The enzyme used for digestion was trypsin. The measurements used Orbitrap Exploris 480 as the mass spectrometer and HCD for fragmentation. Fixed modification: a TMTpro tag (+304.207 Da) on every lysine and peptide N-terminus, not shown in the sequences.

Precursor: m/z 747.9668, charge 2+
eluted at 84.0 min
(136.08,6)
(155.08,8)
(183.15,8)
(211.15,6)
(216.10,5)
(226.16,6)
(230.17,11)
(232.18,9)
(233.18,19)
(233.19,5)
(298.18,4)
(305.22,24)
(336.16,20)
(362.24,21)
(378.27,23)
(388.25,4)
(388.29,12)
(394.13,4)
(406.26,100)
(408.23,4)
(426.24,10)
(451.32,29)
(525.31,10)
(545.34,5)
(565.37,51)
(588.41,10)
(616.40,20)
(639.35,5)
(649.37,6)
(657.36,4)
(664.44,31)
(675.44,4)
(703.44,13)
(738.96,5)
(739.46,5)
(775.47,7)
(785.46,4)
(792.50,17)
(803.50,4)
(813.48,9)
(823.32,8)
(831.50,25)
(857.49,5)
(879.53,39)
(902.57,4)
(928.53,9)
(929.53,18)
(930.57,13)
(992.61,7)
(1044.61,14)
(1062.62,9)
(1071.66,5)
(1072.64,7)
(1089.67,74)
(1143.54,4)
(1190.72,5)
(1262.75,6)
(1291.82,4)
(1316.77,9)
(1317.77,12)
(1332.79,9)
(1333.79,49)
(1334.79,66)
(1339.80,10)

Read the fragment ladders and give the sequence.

The precursor ion at m/z 747.9668 carries charge 2+, so its neutral mass is 1493.919 Da.

We read the y series from the C-terminus, starting from water plus a proton (19.018):
y1 451.32: +432.30 = K(+304.21)
y2 565.37: +114.05 = N
y3 664.44: +99.07 = V
y4 792.50: +128.06 = Q
y5 879.53: +87.03 = S
y6 992.61: +113.08 = L/I
y7 1089.67: +97.06 = P
From the final y ion to the whole peptide (MH+): 405.26 = T with the terminal +304.21

b series, N-terminal residue first, counted from a proton (1.007):
b1 406.26: +405.25 = T with the terminal +304.21
b3 616.40: +210.14 = possibly L/I + P (order not shown)
b4 703.44: +87.04 = S
b5 831.50: +128.06 = Q
b7 1044.61: +213.11 = possibly G + R, or N + V (order not shown)
Subtract the last b ion from the whole peptide (MH+, less water): 432.31 = K(+304.21)

Match: TPLSQVNK, calculated mass 1493.906 Da. Telling L from I takes more than these masses.

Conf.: 0.99
Fragment annotation:
406.26  b(1)
1089.67  y(7)
565.37  y(2)
879.53  y(5)
664.44  y(3)
451.32  y(1)
831.50  b(5)
305.22  whole tag
378.27  a(1)
616.40  b(3)
792.50  y(4)
1044.61  b(7)
703.44  b(4)
426.24  internal-PLSQ
525.31  internal-PLSQV
588.41  a(3)
813.48  b(5)-H2O
183.15  internal-PL-CO
992.61  y(6)
1072.64  y(7)-NH3
775.47  y(4)-NH3
211.15  internal-PL
545.34  y(7)++
1071.66  y(7)-H2O
739.46  prec-NH3++
738.96  prec-H2O++
216.10  internal-SQ
639.35  internal-PLSQVN
298.18  internal-PLS
803.50  a(5)
675.44  a(4)